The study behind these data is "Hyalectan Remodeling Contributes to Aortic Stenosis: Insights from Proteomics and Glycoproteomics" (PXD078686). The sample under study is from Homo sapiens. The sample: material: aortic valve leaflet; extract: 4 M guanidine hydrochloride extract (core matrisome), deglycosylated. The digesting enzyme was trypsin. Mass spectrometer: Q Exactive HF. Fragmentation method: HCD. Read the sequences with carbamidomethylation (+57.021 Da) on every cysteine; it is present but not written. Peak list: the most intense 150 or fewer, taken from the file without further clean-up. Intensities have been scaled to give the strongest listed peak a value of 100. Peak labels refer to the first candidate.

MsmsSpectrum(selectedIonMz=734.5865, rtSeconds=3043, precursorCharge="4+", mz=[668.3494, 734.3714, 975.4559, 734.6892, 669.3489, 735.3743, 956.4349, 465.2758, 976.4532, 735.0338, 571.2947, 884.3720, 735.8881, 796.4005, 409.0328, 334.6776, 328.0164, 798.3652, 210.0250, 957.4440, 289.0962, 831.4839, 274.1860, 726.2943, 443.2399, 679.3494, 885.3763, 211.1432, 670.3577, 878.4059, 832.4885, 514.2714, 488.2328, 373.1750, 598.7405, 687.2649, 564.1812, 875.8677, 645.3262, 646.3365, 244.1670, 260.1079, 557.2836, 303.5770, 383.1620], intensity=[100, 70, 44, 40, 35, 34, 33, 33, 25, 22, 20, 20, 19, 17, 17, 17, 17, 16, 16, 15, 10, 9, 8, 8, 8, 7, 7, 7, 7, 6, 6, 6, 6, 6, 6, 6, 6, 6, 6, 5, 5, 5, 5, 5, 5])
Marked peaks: int VC (260.1079), int CQ (289.0962), y8(2+) (334.6776), y5 (443.2399), y6 (514.2714), y7 (571.2947), y8 (668.3494), y8 isotope (669.3489), y8 2nd isotope (670.3577), y9 (796.4005), b16-NH3(2+) (875.8677), b16(2+) (884.3720), y10 (956.4349), y10 isotope (957.4440)
Candidate: LGEPCDQLHVCDASQGLVCQPGAGPGGR - 0.90
Elemental formula: C119H191N39O42S3
Mass error: -0.1 ppm
Share of listed intensity explained: 39%
Bond coverage: 7 of 27
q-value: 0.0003
Protein match: CCN family member 5 (CCN5, O76076)
Protein positions: 60-87
Protein's organism: Homo sapiens
Stretches of unproven order: L1-G16, L17-V18, G24-R28